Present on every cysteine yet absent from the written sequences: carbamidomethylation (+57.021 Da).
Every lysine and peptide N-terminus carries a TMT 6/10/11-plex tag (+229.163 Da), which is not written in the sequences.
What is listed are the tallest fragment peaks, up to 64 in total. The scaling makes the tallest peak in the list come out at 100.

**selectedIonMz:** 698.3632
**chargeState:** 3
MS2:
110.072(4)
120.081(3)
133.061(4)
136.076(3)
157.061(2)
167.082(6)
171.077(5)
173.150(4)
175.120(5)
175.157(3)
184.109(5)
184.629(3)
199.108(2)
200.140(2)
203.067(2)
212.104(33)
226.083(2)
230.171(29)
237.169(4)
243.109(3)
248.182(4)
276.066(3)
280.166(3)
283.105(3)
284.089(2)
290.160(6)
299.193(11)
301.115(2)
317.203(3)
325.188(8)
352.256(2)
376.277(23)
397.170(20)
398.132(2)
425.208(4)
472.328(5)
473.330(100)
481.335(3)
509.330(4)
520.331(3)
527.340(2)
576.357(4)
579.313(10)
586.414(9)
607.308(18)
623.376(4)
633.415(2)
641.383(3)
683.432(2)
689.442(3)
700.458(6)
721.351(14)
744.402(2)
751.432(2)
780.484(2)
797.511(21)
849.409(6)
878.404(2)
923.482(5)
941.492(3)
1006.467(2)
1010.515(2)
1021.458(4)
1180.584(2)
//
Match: S(+79.97)PLNQGDSSTPNLPK
Certainty: 99%
Modified residues: phosphorylation on S1
Formula: C81[13C]8H148N21[15N]2O32P
Calculated mass: 2092.0607 Da
Measured neutral mass: 2092.068 Da
Order taken from the database: P2-L3, G6-D7, S8-T10
Annotation:
ion	m/z
internal PN-CO	184.109
internal TP	199.108
internal DS	203.067
internal PN	212.104
whole tag	230.171
y2++	237.169
internal NQ	243.109
internal QGD	301.115
internal PLN	325.188
y1	376.277
b1	397.170
y2	473.330
b3-H3PO4	509.330
a3	579.313
y3	586.414
b3	607.308
b4-H3PO4	623.376
y4-NH3	683.432
y4	700.458
b4	721.351
b5-H3PO4	751.432
y5-NH3	780.484
y5	797.511
b5	849.409
b7-H3PO4	923.482
b8-H3PO4	1010.515
b7	1021.458

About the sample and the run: The sample originates from Mus musculus. Recorded for this sample: strain: C57BL/6J; material: pancreatic islets.